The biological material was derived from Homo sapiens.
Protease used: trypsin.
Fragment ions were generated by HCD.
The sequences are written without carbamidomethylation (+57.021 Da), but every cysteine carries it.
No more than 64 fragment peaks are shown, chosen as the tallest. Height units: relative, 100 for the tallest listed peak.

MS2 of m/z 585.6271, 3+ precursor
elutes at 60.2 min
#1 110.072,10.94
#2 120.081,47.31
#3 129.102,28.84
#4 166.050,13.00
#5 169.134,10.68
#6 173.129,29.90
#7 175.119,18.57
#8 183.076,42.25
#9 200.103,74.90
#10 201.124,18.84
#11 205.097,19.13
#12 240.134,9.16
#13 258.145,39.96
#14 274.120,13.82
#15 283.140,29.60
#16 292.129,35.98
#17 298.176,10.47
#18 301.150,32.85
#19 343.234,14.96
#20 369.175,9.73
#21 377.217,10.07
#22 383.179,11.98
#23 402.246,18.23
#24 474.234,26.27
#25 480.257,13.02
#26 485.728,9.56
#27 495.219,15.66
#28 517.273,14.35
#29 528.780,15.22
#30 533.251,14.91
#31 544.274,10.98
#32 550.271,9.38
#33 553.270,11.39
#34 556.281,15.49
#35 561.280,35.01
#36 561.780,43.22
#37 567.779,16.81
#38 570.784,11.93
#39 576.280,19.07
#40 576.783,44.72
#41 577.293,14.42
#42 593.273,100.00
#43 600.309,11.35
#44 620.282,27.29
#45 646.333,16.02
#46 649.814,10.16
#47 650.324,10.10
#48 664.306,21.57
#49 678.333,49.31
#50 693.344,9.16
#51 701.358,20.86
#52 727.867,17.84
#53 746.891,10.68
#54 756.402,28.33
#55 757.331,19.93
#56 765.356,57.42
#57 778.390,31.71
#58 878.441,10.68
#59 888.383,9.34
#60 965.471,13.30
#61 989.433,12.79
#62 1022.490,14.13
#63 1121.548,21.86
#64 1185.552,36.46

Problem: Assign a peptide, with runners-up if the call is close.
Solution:
#1 AQTVGLPVTMHSPNM[Oxidation]R (confidence 99%)

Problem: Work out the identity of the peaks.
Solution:
200.103	b2
678.333	y12(2+)
183.076	b2-17
258.145	int(TVG)
1185.552	y10
301.150	b3
778.390	y14(2+)
283.140	b3-18
620.282	y5
1121.548	y10-64
175.119	y1
727.867	y13(2+)
646.333	y12-64(2+)
495.219	y8(2+)
556.281	y5-64
533.251	y4
989.433	y8
110.072	H immonium
298.176	int(PVT)
888.383	y7
240.134	int(TVG-18)
693.344	y6-64
Probably co-isolated: FGSLTM[Oxidation]DGGLR (2+), giving b2 205.097, b3 292.129, y4 402.246, y5 517.273, y6 664.306, y7 765.356, y8 878.441, y9 965.471, y10 1022.490